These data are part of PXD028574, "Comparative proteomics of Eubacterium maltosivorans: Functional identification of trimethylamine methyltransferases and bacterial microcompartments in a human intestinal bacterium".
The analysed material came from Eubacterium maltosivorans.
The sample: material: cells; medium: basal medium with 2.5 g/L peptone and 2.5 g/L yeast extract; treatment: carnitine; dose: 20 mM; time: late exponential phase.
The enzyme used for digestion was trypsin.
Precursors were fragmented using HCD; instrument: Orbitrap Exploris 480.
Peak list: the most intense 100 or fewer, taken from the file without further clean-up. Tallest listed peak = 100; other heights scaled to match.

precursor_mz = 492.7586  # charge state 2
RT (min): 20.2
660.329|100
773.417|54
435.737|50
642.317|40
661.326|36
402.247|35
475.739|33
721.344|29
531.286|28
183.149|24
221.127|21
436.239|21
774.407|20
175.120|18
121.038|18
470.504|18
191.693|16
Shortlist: {"NPIEENIR": "99%"}
Chemical formula: C41H69N13O15
Calculated mass: 983.5036 Da
Explained intensity: 68%
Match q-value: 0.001
Protein match: YicC family protein (CPZ25_006725, A0A4P9C8D9)
Location: 42-49
Organism: Eubacterium maltosivorans
Observed mass: 983.503 Da
Specificity: one end was not made by the enzyme
Order not shown by the fragments: N6-I7
Annotated peaks:
m/z 660.329: y5
m/z 773.417: y6
m/z 435.737: y7 2+
m/z 642.317: y5-H2O
m/z 661.326: y5 isotope
m/z 402.247: y3
m/z 531.286: y4
m/z 436.239: y7 2+ isotope
m/z 175.120: y1